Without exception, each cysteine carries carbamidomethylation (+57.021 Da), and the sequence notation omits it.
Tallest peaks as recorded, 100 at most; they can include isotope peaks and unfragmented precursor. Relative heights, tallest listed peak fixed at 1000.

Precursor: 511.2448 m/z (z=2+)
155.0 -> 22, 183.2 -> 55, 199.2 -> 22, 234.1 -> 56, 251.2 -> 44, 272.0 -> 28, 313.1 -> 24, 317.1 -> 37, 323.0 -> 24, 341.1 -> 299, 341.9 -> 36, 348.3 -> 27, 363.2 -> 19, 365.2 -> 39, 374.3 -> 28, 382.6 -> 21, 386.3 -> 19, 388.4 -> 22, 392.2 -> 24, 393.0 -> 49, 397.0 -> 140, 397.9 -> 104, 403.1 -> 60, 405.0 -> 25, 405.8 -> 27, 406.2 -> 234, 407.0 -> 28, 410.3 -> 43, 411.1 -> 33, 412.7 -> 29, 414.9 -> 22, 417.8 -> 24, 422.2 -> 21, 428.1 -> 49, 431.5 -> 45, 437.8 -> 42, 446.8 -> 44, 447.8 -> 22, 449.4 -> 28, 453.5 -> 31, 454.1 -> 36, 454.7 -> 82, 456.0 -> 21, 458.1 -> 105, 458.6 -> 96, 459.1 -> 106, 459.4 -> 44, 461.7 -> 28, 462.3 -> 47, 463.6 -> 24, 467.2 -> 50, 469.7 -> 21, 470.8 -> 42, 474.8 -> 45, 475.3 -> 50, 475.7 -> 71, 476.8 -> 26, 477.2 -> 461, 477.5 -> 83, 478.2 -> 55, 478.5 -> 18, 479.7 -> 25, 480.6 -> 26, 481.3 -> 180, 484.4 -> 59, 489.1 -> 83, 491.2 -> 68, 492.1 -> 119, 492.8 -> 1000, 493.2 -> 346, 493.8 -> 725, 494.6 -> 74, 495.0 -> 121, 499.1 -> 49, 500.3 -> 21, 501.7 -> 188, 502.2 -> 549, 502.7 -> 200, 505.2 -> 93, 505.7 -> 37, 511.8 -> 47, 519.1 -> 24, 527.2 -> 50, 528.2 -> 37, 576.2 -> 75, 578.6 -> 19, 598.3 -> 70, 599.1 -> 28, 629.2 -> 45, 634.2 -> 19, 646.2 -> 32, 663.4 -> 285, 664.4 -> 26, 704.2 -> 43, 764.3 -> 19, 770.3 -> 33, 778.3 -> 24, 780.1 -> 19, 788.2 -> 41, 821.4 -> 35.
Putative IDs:
  EAGTSVAGDSK - firm
Backbone bonds with an ion: 5 of 10
Neutral mass: 1020.475 Da
Residues the ladder does not order: E1-A2, G3-T4, S5-V6, G8-D9, S10-K11
Ion assignments: 183.2 is b2-H2O, 234.1 is y2, 341.1 is b4-H2O, 406.2 is y4, 477.2 is y5, 502.2 is p-H2O++, 598.3 is b7-H2O, 663.4 is y7, 664.4 is y7 13C, 770.3 is b9-H2O, 821.4 is y9

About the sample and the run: The sample was obtained from Arabidopsis thaliana. Experimental condition: strain: Col-0; material: seedlings; time: 12 days growth; extract: Strep-Tactin affinity purification of TST-AGO1 complexes. The proteins underwent trypsin digestion. Mass spectrometer: Orbitrap Fusion. Fragmentation method: CID. Expect fragment mass errors of up to 0.5 m/z.